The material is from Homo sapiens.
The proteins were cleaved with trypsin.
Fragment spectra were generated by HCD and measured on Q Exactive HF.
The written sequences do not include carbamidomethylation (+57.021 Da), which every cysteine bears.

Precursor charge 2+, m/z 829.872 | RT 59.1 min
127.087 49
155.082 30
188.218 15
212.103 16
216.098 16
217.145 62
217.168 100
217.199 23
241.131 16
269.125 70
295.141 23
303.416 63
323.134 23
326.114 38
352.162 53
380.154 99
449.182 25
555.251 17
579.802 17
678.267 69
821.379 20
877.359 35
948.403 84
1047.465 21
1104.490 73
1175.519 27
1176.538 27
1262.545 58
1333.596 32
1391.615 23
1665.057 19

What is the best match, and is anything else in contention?
GPNGASAGVAAQHSQCF 99%

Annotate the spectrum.
127.087  a_2
155.082  b_2
212.103  int. PN
216.098  int. SQ
241.131  a_3
269.125  b_3
326.114  y_2
380.154  b_5-NH3
555.251  b_7
678.267  y_5
877.359  y_7
948.403  y_8
1047.465  y_9
1104.490  y_10
1175.519  y_11
1262.545  y_12
1333.596  y_13

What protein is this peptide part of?
Pyruvate dehydrogenase E1 component subunit beta, mitochondrial (PDHB, P11177), residues 146 to 162.

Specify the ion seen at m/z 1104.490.
m/z 1104.490: y_10, the last 10 residues (GVAAQHSQCF), charge 1+.

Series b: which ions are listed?
b2, b3 and b7.